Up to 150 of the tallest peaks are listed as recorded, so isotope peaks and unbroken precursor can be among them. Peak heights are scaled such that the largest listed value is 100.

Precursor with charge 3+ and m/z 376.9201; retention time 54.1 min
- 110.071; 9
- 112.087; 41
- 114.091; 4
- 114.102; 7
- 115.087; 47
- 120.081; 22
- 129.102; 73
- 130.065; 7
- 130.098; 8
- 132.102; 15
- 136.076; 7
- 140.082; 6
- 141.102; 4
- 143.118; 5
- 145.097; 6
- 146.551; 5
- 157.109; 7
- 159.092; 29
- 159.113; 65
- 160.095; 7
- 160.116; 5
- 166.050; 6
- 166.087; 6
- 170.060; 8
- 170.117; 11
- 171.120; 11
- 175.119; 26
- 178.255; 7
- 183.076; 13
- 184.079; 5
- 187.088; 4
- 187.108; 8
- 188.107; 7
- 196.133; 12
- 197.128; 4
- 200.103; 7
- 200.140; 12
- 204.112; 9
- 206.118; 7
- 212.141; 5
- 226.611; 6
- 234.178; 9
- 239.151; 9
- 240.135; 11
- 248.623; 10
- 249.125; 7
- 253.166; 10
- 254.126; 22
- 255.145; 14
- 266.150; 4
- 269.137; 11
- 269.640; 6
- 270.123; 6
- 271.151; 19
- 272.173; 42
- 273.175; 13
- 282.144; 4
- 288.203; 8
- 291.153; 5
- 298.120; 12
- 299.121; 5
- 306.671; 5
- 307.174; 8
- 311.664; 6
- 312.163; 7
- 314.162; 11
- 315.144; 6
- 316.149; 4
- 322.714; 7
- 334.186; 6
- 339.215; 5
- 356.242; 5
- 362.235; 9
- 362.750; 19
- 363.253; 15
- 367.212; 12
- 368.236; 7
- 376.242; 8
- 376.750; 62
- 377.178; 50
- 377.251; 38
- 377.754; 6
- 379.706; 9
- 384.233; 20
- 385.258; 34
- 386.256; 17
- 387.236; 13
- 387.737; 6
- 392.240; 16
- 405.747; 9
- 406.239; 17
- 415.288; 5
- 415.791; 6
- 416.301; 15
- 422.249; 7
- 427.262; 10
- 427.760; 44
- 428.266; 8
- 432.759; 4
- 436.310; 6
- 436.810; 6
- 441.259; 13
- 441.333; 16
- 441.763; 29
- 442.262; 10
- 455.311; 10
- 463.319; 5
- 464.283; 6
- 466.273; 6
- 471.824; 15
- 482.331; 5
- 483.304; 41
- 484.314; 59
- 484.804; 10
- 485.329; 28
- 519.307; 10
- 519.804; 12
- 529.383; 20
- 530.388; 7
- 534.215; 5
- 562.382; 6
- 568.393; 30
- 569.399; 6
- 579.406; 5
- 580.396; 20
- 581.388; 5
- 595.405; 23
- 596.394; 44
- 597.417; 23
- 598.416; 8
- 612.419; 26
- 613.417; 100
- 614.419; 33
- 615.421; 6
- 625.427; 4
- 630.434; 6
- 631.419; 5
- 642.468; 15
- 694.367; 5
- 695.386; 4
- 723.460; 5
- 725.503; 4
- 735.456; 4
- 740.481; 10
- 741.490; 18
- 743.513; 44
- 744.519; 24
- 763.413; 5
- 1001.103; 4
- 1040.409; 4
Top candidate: SVAKTILKRL [fairly confident]
Modified residues: none
Theoretical neutral mass: 1127.7390 Da
Precursor error: -0.5 ppm
Matched intensity: 15%
Bond coverage: 8 of 9
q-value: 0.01
Measured neutral mass: 1127.738 Da
Order not fixed by the main ion series: S1-V2
Fragment assignments:
Imm-R-NH3 112.087
y1-H2O 114.091
y1 132.102
a2 159.113
a2 isotope 160.116
b2 187.108
y3-NH3++ 200.140
b3-H2O 240.135
y2 288.203
y3 416.301
y7++ 436.310
y8++ 471.824
y4 529.383
y4 isotope 530.388
y5 642.468
y6-H2O 725.503
y6 743.513
y6 isotope 744.519

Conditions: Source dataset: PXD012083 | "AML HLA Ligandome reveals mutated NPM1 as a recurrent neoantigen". The origin of the sample is Homo sapiens. The sample: clinical group: acute myeloid leukemia; extract: HLA-bound peptides (immunoprecipitation). Enzyme: none (no digestion step). The fragments were produced by HCD.